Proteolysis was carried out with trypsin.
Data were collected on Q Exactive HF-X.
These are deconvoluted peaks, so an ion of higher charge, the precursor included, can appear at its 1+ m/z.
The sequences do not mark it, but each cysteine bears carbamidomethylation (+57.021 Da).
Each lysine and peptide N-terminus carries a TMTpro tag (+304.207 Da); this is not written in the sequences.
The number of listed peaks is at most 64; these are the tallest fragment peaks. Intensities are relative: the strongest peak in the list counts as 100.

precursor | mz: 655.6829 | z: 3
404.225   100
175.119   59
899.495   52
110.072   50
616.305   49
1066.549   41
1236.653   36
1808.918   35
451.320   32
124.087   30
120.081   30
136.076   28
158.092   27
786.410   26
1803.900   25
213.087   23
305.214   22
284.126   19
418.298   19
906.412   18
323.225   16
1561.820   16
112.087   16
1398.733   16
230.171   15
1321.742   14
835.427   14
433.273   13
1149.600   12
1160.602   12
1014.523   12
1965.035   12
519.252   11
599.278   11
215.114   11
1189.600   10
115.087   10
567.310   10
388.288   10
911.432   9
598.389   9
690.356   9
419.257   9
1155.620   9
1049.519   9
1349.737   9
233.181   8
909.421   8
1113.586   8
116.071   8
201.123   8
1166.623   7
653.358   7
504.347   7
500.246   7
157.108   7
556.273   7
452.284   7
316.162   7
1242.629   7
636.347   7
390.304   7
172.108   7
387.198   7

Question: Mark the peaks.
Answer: {"imm R-NH3": 112.09, "imm F": 120.08, "y1-H2O": 157.11, "y1-NH3": 158.09, "y1": 175.12, "internal-PD": 213.09, "y2-NH3": 215.11, "internal-PDA": 284.13, "intact tag": 305.21, "y3-NH3": 316.16, "y4-NH3": 387.20, "y4": 404.23, "b1": 452.28, "internal-DREV": 500.25, "y5": 519.25, "b2": 567.31, "y6-NH3": 599.28, "y6": 616.31, "y8": 786.41, "b4-NH3": 835.43, "y9": 899.50, "y10": 1014.52, "b6-NH3": 1049.52, "b6": 1066.55, "y11": 1113.59, "b8": 1236.65, "y12": 1242.63, "a9": 1321.74, "b9": 1349.74, "y13": 1398.73, "b11": 1561.82, "precursor": 1965.04}

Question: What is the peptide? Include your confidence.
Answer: FDREVDIGIPDATGR, near certain

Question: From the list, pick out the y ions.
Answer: y1, y4, y5, y6, y8, y9, y10, y11, y12 and y13.

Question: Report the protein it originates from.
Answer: Transitional endoplasmic reticulum ATPase (VCP, A0A9F5N4V4), residues 318 to 332.

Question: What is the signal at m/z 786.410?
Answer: The peak at m/z 786.410 is assigned to y8, which represents the last 8 residues (GIPDATGR), charge 1+.

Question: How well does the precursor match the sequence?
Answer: With a calculated m/z of 655.6835, the error comes to -1.0 ppm.